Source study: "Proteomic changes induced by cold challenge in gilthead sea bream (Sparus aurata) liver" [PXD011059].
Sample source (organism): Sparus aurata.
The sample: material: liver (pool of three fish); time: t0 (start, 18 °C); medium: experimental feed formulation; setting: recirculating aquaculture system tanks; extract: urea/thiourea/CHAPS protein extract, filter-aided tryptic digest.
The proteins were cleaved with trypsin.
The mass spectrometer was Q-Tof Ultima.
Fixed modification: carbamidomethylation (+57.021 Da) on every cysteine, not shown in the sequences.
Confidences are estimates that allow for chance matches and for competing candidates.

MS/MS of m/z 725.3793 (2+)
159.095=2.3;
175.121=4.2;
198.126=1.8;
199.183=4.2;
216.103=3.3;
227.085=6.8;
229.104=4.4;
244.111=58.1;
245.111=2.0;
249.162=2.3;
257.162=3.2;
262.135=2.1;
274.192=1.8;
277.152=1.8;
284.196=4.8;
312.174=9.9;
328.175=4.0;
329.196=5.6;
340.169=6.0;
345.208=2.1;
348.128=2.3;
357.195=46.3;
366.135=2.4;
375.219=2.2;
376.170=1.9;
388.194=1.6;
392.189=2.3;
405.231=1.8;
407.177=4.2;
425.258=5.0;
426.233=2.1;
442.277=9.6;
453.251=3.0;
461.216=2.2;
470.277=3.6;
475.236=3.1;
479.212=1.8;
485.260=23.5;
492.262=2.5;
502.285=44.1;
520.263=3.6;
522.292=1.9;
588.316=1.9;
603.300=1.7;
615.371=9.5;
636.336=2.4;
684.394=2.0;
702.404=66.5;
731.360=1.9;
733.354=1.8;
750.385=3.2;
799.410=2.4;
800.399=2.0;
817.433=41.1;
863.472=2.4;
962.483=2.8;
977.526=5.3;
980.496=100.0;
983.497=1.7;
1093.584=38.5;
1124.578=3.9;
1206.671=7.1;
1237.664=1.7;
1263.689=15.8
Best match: WGLIYDSIPMVR
Estimated probability: 0.99
Mods: none
Chemical formula: C68H104N16O17S
Monoisotopic mass: 1448.7486 Da
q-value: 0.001
Source protein: Cytochrome P450, family 2, subfamily X, polypeptide 9 (LOC115586055, A0A671VJ39)
Residues: 219-230
Precursor neutral mass: 1448.744 Da
Order not fixed by the main ion series: none
Identified fragments:
y8: 980.496
y6: 702.404
b2: 244.111
b3: 357.195
y4: 502.285
y7: 817.433
y9: 1093.584
y4-NH3: 485.260
y11: 1263.689
y5: 615.371
y10: 1206.671
internal GLI: 284.196
internal PM: 229.104
y1: 175.121
internal PMV: 328.175
b4: 470.277
y2-NH3: 257.162
y8-H2O: 962.483
internal YDS: 366.135
internal IYD: 392.189
internal YDS-H2O: 348.128
a1: 159.095
y6-H2O: 684.394
b2+i: 245.111
y7-NH3: 800.399
y3: 405.231
y2: 274.192
internal IYDS: 479.212